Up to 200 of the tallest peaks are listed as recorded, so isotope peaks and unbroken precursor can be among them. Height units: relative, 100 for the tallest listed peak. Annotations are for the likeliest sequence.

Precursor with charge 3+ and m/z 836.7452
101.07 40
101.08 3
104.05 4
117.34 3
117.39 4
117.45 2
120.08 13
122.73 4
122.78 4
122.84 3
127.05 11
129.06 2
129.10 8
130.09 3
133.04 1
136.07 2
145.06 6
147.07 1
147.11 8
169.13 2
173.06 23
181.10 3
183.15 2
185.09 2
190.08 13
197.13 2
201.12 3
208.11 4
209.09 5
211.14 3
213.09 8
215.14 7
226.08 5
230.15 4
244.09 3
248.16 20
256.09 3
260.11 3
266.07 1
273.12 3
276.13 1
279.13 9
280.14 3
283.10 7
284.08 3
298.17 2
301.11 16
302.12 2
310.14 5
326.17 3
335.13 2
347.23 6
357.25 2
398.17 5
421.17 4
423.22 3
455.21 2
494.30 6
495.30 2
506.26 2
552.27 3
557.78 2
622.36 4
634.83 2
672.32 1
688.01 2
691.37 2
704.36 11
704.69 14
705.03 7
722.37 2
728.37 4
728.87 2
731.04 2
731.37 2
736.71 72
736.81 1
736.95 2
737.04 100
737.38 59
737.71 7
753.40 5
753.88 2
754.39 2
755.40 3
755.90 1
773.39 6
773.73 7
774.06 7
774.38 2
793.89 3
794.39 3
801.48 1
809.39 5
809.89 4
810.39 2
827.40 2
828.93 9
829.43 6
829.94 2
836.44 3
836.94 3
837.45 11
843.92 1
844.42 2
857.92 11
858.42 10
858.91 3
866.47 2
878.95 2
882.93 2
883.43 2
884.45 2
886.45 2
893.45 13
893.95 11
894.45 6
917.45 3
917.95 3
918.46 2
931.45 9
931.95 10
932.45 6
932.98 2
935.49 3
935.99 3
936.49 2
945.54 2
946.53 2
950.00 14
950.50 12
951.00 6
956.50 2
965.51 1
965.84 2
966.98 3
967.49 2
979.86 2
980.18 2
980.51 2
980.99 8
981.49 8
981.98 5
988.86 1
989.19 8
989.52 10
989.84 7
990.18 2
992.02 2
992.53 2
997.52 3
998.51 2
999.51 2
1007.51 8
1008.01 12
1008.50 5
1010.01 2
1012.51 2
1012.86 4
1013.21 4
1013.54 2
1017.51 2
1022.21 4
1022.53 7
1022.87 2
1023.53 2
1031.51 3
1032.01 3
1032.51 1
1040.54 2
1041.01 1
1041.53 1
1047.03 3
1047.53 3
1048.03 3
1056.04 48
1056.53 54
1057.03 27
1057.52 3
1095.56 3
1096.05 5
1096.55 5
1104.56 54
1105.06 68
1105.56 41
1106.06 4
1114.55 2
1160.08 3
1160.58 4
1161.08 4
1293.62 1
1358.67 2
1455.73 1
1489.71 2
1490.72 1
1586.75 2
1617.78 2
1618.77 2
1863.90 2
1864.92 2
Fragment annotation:
  737.04 y18+++ M+1
  736.71 y18+++
  1105.06 y18++ M+1
  737.38 y18+++ M+2
  1056.53 y17++ M+1
  1104.56 y18++
  1056.04 y17++
  1105.56 y18++ M+2
  101.07 imm Q
  1057.03 y17++ M+2
  173.06 b2+
  248.16 y2+
  301.11 b3+
  950.00 y15++
  893.45 y14++
  120.08 imm F
  950.50 y15++ M+1
  1008.01 y16++ M+1
  893.95 y14++ M+1
  828.93 y13++
  147.11 y1+
  1007.51 y16++
  213.09 PD internal
  129.10 y1-H2O+
  283.10 b3-H2O+
  737.71 y18+++ M+3
  347.23 y3+
  494.30 y4+
  145.06 a2+
  951.00 y15++ M+2
  829.43 y13++ M+1
  894.45 y14++ M+2
  310.14 PPD internal
  1096.05 y18-NH3++
  398.17 b4+
  1096.55 y18-NH3++ M+1
  1008.50 y16++ M+2
  753.40 y6+
  1160.58 y19-NH3++ M+1
  1106.06 y18++ M+3
  230.15 y2-H2O+
  1161.08 y19-NH3++ M+2
  622.36 y5+
  104.05 imm M
  244.09 DQ internal
  1047.53 y17-H2O++ M+1
  284.08 b3-NH3+
  130.09 y1-NH3+
  1095.56 y18-H2O++
  552.27 PPDIE internal
  1160.08 y19-NH3++
  260.11 MQ internal
  273.12 a3+
  201.12 VT internal
  997.52 y8+
  1048.03 y17-H2O++ M+2
  326.17 PDI internal
  755.40 y12++
  1047.03 y17-H2O++
  423.22 PPDI internal
  829.94 y13++ M+2
  185.09 PD-CO internal
  495.30 y4+ M+1
  884.45 y14-H2O++
  634.83 y10++
  302.12 b3+ M+1
  455.21 PDIE internal
  691.37 y11++
  755.90 y12++ M+1
  276.13 FQ internal
Call: GDQPPDIEFQIRDMLMQFVTK (99%)
Calculated monoisotopic mass: 2507.2189 Da
Precursor error: -2.0 ppm
Intensity explained: 67%
Protein's organism: Homo sapiens
Neutral mass: 2507.214 Da

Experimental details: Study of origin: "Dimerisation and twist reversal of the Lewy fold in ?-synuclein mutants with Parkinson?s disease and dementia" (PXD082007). This one is from Homo sapiens. The sample: material: brain; extract: sarkosyl-insoluble fraction; method: label-free LC-MS/MS, Q Exactive Plus. For digestion, trypsin was used. Fragmentation was done with HCD.